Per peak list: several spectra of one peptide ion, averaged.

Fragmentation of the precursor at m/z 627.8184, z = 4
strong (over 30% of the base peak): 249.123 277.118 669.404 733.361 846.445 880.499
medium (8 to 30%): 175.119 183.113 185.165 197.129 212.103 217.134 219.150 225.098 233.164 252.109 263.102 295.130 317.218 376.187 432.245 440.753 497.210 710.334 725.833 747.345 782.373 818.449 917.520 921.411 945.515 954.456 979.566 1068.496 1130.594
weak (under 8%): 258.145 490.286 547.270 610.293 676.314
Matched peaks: 317.218: y3, 432.245: y4, 547.270: y5, 710.334: y6, 954.456: y8, 1068.496: y9, 725.833: y13 2+, 782.373: y14 2+, 249.123: b2, 733.361: b7, 846.445: b8, 945.515: b9, 818.449: a8, 917.520: a9
Putative peptide: TFRAEAGIVISASHNPFYDN(+0.98)GIK
Reliability: firm
Modified residues: deamidation on N20; Formula: C113H170N30O35; Theoretical neutral mass: 2507.2445 Da; Bond coverage: 11 of 22; Protein: Phosphoglucosamine mutase (glmM, P31120); Residues: 90-112; Taxon: Escherichia coli

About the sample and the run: Sample origin: Escherichia coli. The peptide ions were fragmented by HCD.